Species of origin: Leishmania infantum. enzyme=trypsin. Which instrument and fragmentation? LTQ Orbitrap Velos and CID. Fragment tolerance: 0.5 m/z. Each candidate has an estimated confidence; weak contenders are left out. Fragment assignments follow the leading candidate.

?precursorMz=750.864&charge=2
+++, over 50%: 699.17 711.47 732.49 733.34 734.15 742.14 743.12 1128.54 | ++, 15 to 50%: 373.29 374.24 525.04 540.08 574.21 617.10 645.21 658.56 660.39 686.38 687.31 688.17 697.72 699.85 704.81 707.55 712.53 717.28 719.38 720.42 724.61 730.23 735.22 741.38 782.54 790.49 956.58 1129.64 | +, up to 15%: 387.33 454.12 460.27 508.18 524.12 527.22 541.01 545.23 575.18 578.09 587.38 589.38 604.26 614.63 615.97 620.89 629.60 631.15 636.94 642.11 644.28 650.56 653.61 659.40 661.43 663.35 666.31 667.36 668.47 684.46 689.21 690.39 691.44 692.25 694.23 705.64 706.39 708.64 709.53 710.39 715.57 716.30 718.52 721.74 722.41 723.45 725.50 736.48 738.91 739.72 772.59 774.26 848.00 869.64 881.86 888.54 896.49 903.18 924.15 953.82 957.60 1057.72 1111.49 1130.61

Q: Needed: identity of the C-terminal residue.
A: K = lysine.

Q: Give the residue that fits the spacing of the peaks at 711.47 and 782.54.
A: A difference of 71.07 is observed; it matches alanine (A), residue mass 71.04.

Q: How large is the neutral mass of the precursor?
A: 1499.713 Da, the result of (m/z minus 1.00728) times 2.

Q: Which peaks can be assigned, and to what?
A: 711.47 -> y6 | 782.54 -> y7 | 869.64 -> y8 | 956.58 -> y9 | 545.23 -> b5 | 719.38 -> b7 | 527.22 -> b5-H2O | 373.29 -> y3 or b3 | 1128.54 -> b11 or y11 | 742.14 -> precursor-H2O^2+ | 712.53 -> y6 isotope

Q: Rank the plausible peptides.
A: DEQATSSAPQLPEK
Confidence: 99%
Other contenders: none close

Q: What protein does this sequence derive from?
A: Serine/threonine-protein phosphatase (LINF_050005900, A0A6L0WS74), residues 178 to 191.